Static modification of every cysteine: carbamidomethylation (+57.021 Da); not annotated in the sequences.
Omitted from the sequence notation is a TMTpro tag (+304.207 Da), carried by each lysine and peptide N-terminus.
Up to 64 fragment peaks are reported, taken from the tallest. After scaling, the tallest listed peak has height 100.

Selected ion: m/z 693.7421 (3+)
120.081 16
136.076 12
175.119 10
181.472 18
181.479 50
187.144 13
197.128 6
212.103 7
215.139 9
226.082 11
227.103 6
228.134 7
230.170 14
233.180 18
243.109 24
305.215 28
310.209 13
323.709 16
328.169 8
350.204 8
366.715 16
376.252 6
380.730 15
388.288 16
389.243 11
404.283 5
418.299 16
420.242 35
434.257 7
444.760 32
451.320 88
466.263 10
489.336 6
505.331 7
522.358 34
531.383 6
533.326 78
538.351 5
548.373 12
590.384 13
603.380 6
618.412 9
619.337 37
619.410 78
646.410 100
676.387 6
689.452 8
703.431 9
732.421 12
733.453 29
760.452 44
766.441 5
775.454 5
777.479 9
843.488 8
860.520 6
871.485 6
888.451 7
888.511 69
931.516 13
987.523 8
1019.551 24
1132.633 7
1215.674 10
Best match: N(+0.98)LINQMLTINPAK
Reliability: almost certain
Mods: deamidation on N1 | Calculated mass: 2078.2055 Da | Explained intensity: 60% | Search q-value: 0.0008 | Observed mass: 2078.204 Da
Fragment ions:
451.320 → y1 +K
522.358 → y2 +A
619.410 → y3 +P
310.209 → y3^2+
733.453 → y4 +N
420.242 → b1 +N(+0.98)
533.326 → b2 +L
646.410 → b3 +I
760.452 → b4 +N
888.511 → b5 +Q
1019.551 → b6 +M
1132.633 → b7 +L
871.485 → b5-NH3
1215.674 → b8-H2O
505.331 → a2
618.412 → a3
860.520 → a5
187.144 → LT-CO internal
197.128 → LT-H2O internal
212.103 → NP internal
215.139 → LT internal
228.134 → IN internal
243.109 → NQ internal
305.215 → whole tag

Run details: The study's record names Homo sapiens and Mus musculus. Experimental condition: run type: fraction series; material: hippocampus; tmt channels: wild type and Crbn knockout mice (4 each); fraction: 10. The enzyme used for digestion was trypsin. Spectra were acquired by HCD fragmentation; the instrument was Orbitrap Eclipse.